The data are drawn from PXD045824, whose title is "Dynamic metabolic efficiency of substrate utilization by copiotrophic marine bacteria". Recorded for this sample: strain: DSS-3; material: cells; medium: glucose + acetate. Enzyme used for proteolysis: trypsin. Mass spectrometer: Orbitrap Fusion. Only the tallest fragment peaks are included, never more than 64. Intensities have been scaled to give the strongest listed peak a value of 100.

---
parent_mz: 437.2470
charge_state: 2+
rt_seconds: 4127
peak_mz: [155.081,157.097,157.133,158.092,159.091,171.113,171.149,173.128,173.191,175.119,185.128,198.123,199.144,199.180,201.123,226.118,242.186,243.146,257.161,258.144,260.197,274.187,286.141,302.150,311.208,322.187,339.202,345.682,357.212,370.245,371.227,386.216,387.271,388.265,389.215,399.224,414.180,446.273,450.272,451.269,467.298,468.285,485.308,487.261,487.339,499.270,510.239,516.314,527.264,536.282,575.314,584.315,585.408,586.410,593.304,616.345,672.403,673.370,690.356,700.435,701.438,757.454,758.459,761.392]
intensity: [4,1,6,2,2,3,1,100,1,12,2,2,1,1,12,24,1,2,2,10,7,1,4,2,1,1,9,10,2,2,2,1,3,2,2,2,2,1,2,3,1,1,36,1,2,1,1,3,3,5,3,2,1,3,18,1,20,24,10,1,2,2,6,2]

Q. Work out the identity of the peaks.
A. 173.128 [a2], 198.123 [PQ-CO internal], 201.123 [b2], 226.118 [PQ internal], 242.186 [y2-H2O], 258.144 [b3], 260.197 [y2], 339.202 [PQL internal], 370.245 [y3-H2O], 371.227 [y3-NH3], 414.180 [GMPQ internal], 467.298 [y4-H2O], 468.285 [y4-NH3], 485.308 [y4], 616.345 [y5], 673.370 [y6]

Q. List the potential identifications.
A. SIGMPQLK
Confidence: highly likely
Competing matches: n/a
Looks chimeric with: LGDVVLVR, charge 2, m/z 435.77; its peaks: 171.113 [b2], 175.119 [y1], 274.187 [y2], 286.141 [b3], 387.271 [y3], 585.408 [y5], 700.435 [y6], 757.454 [y7]